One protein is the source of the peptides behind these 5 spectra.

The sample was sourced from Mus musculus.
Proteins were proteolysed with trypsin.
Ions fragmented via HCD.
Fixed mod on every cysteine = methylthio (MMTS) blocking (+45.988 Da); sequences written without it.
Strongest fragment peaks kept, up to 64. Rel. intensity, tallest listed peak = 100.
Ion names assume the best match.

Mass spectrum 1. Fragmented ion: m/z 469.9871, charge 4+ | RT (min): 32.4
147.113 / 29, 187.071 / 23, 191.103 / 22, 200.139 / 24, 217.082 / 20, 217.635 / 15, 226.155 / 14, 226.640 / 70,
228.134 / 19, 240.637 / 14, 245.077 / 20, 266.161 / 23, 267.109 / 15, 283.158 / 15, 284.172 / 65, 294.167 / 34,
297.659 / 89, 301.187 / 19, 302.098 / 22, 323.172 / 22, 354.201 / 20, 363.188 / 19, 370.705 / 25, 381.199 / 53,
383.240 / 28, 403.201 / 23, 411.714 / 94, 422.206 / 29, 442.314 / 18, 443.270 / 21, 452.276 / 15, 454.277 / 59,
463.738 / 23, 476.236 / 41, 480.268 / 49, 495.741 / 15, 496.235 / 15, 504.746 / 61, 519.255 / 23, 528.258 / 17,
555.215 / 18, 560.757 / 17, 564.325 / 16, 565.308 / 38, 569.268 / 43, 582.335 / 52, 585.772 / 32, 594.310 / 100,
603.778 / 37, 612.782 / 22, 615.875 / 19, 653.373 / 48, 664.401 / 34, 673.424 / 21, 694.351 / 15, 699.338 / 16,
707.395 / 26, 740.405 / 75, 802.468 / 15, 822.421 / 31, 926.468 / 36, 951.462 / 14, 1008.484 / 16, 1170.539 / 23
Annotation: 147.113 = y1, 187.071 = internal EG, 191.103 = b3^2, 200.139 = internal NL-CO, 217.082 = internal ES, 228.134 = internal NL, 240.637 = b4^2, 245.077 = internal DE, 266.161 = y2-H2O, 283.158 = y5-NH3^2, 284.172 = y2, 294.167 = b2, 297.659 = b5^2, 302.098 = internal DEG, 354.201 = b6^2, 363.188 = b3-H2O, 370.705 = y7^2, 381.199 = b3, 383.240 = y3, 403.201 = b7-NH3^2, 411.714 = b7^2, 452.276 = a4, 454.277 = y4, 463.738 = y9^2, 476.236 = b8^2, 480.268 = b4, 495.741 = b9-H2O^2, 496.235 = b9-NH3^2, 504.746 = b9^2, 519.255 = y10-H2O^2, 528.258 = y10^2, 560.757 = b10-NH3^2, 565.308 = y5-NH3, 569.268 = b10^2, 582.335 = y5, 585.772 = y11^2, 594.310 = b5, 603.778 = b11-H2O^2, 612.782 = b11^2, 653.373 = y6, 699.338 = y13^2, 707.395 = b6, 740.405 = y7, 822.421 = b7, 926.468 = y9, 951.462 = b8, 1008.484 = b9, 1170.539 = y11
Likeliest peptide: RHSVNLDEGESAQAVHK (99%)

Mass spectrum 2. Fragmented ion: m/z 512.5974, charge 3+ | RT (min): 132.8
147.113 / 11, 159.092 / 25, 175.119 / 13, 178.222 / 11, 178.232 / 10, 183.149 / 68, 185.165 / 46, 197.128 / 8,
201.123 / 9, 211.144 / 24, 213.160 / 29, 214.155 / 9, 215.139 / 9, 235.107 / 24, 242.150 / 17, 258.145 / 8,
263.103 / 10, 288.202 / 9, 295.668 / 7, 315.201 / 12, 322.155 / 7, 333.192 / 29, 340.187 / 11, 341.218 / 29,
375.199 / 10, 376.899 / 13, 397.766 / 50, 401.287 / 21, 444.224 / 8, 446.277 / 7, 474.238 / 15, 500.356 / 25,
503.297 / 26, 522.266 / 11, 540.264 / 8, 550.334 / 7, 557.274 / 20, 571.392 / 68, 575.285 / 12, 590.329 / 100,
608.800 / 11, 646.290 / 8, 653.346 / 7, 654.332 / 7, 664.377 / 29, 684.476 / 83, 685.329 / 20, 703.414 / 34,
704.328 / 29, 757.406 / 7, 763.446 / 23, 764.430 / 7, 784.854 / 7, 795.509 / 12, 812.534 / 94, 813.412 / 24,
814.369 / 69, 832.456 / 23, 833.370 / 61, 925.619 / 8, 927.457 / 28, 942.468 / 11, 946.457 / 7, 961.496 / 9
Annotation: 147.113 = y1, 159.092 = Imm-W, 258.145 = internal ISG, 295.668 = y5^2, 333.192 = y2, 444.224 = internal SGLW, 446.277 = y3, 474.238 = b4, 503.297 = y4, 557.274 = b5-H2O, 575.285 = b5, 590.329 = y5, 703.414 = y6, 704.328 = b6, 832.456 = y7, 833.370 = b7, 946.457 = b8, 961.496 = y8
Likeliest peptide: KMDVTEEISGLWK (99%)

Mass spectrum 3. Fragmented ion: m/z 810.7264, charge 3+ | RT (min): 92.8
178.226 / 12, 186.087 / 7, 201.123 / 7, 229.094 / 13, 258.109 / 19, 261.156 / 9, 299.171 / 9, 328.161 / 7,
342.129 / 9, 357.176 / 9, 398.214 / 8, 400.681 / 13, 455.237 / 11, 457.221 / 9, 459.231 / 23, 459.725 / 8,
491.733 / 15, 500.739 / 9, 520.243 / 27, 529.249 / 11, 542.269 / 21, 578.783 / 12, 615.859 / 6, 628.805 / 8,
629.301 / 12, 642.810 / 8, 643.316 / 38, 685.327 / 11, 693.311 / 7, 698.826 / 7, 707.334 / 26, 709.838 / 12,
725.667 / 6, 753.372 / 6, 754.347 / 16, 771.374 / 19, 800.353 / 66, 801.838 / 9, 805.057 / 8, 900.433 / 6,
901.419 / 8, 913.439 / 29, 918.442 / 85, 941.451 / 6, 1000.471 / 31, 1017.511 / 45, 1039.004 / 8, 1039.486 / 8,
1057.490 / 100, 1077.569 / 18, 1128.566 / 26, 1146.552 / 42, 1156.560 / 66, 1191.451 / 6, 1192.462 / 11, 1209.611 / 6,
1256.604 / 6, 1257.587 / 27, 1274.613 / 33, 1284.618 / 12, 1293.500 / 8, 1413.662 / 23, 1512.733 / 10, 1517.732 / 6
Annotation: 201.123 = internal LS, 258.109 = internal QE, 261.156 = y2, 342.129 = internal PED, 357.176 = internal VQE, 398.214 = y3, 400.681 = b7^2, 455.237 = y4, 457.221 = b8^2, 459.231 = b4, 459.725 = y8^2, 491.733 = b9-H2O^2, 500.739 = b9^2, 520.243 = b10-H2O^2, 529.249 = b10^2, 542.269 = y5, 578.783 = b11^2, 628.805 = y11-H2O^2, 629.301 = y11-NH3^2, 642.810 = b12^2, 643.316 = y6, 685.327 = b6, 698.826 = b13-NH3^2, 707.334 = b13^2, 754.347 = y7-NH3, 771.374 = y7, 800.353 = b7, 805.057 = p-NH3^3, 900.433 = y8-H2O, 901.419 = y8-NH3, 913.439 = b8, 918.442 = y8, 1000.471 = b9, 1017.511 = y9, 1039.486 = b10-H2O, 1057.490 = b10, 1128.566 = a11, 1146.552 = y10, 1156.560 = b11, 1256.604 = y11-H2O, 1257.587 = y11-NH3, 1274.613 = y11, 1284.618 = b12, 1413.662 = b13, 1512.733 = b14, 1517.732 = y14
Likeliest peptide: RSQSPEDLSGVQEVFQTSGHNK (99%)

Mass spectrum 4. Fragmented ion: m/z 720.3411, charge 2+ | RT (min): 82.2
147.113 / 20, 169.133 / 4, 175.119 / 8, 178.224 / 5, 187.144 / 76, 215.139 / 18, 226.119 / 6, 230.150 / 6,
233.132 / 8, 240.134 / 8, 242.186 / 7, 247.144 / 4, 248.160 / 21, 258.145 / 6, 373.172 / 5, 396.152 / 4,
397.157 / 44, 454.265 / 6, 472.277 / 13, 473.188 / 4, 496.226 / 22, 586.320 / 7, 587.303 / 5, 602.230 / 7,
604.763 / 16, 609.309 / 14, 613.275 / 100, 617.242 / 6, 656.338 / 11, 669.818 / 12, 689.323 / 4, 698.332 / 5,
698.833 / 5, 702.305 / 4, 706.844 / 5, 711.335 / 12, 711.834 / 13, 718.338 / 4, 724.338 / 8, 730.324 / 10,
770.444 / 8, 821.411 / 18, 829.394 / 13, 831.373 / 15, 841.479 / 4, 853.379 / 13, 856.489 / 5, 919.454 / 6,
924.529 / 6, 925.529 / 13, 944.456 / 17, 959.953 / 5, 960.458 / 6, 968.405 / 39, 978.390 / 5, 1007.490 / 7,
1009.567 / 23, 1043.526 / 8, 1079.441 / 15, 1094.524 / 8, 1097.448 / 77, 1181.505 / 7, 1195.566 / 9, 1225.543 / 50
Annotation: 147.113 = y1, 187.144 = a2, 215.139 = b2, 230.150 = y2-H2O, 240.134 = internal KE-H2O, 242.186 = internal LK, 248.160 = y2, 258.145 = internal KE, 373.172 = internal KED, 397.157 = y3, 454.265 = b4-H2O, 472.277 = b4, 473.188 = internal DEDI, 496.226 = y4, 587.303 = b5, 604.763 = y10-NH3^2, 609.309 = y5, 613.275 = y10^2, 669.818 = y11^2, 698.332 = b6-H2O, 711.335 = p-H2O^2, 711.834 = p-NH3^2, 724.338 = y6, 831.373 = b7, 853.379 = y7, 944.456 = b8, 968.405 = y8, 1043.526 = b9, 1079.441 = y9-H2O, 1097.448 = y9, 1225.543 = y10
Likeliest peptide: TLKEDEDIVCTK (99%)

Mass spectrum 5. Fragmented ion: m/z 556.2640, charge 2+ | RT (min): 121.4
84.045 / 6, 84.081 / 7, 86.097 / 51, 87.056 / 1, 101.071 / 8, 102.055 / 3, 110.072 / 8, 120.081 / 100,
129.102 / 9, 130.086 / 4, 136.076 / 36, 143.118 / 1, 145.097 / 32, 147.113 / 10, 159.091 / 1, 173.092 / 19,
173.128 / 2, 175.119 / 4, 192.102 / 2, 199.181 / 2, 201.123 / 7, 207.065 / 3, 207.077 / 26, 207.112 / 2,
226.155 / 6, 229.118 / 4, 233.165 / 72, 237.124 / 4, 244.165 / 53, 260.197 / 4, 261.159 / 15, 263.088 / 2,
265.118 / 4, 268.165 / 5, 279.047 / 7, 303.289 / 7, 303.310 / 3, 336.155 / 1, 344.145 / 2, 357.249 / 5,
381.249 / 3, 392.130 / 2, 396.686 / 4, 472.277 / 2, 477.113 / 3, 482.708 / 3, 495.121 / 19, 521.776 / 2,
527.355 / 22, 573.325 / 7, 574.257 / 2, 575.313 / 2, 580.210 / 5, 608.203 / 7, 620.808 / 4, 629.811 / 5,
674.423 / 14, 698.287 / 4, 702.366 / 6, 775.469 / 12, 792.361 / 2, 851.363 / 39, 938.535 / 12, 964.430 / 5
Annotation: 84.045 = Imm-E-H2O, 84.081 = Imm-K-NH3, 86.097 = Imm-L/I, 102.055 = Imm-E, 120.081 = Imm-F, 129.102 = y1-H2O, 130.086 = y1-NH3, 147.113 = y1, 201.123 = internal DI-CO, 226.155 = y2-H2O, 229.118 = internal DI, 233.165 = a2, 244.165 = y2, 261.159 = b2, 263.088 = internal LC, 279.047 = internal CE, 357.249 = y3, 392.130 = internal LCE, 472.277 = y4, 495.121 = internal CETD, 573.325 = y5, 702.366 = y6, 851.363 = y7
Likeliest peptide: FLCETDIPK (99%)

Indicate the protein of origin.
Proliferation marker protein Ki-67 (Mki67, E9PVX6).